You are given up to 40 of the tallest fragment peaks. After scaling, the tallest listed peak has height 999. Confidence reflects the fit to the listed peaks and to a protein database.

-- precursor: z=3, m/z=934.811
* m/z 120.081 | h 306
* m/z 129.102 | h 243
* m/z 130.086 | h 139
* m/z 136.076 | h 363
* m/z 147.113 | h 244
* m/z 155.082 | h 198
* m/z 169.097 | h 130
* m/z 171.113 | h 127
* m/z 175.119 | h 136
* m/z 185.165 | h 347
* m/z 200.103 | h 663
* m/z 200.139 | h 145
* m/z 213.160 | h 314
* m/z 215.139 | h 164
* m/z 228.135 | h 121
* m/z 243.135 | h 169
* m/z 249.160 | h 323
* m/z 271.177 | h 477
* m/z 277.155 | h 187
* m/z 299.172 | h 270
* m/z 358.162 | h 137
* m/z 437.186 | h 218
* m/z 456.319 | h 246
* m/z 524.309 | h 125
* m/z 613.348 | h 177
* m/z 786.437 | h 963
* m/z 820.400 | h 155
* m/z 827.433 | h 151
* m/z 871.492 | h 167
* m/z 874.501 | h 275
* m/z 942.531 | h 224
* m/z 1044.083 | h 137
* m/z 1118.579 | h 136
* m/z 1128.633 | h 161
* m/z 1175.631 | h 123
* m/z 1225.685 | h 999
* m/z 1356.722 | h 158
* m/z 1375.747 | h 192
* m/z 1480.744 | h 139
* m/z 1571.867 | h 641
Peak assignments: 147.113: y1, 524.309: y4, 871.492: y7, 942.531: y8, 1128.633: y10, 1225.685: y11, 613.348: y11(2+), 1356.722: y12, 277.155: b2, 437.186: b3, 129.102: y1-H2O, 130.086: y1-NH3, 249.160: a2, 120.081: imm(F), 136.076: imm(Y)
Ranking:
  YIC(cam)VGSPTLNNNLMPSVASFLTYLK (confidence 0.90)
Modifications: carbamidomethylation on C3 | Theoretical neutral mass: 2801.4132 Da | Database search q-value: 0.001 | Neutral mass: 2801.411 Da

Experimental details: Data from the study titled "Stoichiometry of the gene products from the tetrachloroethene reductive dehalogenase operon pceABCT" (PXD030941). Material from Dehalobacter restrictus was analysed. The digestion used trypsin. For these measurements the instrument was Orbitrap Exploris 480 and fragmentation was done by HCD.